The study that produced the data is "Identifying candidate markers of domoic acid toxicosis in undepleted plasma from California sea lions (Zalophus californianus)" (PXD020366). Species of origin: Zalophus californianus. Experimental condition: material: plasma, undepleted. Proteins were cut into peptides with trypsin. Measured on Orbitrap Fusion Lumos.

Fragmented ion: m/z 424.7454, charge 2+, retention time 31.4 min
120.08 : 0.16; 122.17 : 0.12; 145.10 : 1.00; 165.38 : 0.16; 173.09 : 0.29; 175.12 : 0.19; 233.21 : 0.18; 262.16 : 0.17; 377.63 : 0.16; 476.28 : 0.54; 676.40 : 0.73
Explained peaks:
- 175.12: y1+
- 476.28: y4+
- 676.40: y6+
- 173.09: b2+
- 145.10: a2+
Match: ATSLTLSR
Confidence: leaning
Other candidates: none close
Measured neutral mass: 847.476 Da